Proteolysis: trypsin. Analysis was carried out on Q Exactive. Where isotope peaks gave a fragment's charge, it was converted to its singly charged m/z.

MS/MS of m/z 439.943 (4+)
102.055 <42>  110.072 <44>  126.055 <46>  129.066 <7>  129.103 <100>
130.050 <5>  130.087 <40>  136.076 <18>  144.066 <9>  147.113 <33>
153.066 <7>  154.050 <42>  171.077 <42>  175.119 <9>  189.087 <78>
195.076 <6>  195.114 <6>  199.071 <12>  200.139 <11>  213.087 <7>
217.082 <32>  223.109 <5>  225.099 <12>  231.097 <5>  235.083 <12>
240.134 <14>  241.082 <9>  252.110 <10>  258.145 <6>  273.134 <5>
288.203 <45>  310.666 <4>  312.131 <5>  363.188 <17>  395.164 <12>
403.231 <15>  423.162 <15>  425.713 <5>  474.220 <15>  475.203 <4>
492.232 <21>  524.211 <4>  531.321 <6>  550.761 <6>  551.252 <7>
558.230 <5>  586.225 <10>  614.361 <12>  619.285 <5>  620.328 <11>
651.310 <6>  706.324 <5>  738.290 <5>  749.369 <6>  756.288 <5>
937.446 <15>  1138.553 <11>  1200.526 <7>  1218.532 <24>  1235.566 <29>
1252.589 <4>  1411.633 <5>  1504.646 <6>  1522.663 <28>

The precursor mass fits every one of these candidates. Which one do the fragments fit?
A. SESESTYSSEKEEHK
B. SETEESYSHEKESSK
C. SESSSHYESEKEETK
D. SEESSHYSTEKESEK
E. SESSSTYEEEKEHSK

D, SEESSHYSTEKESEK. b and y ions that find a matching peak: 3 for A, 2 for B, 3 for C, 13 for D and 2 for E.

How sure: 99%
Matched peaks: 147.113 = y_1, 363.188 = y_3, 492.232 = y_4, 620.328 = y_5, 310.666 = y_5++, 749.369 = y_6, 425.713 = y_7++, 937.446 = y_8, 550.761 = y_9++, 619.285 = y_10++, 1411.633 = y_12, 706.324 = y_12++, 217.082 = b_2, 129.103 = y_1-H2O, 130.087 = y_1-NH3, 258.145 = y_2-H2O, 474.220 = y_4-H2O, 475.203 = y_4-NH3, 1522.663 = y_13-H2O, 199.071 = b_2-H2O, 189.087 = a_2, 312.131 = internal SSH, 102.055 = imm E, 110.072 = imm H, 136.076 = imm Y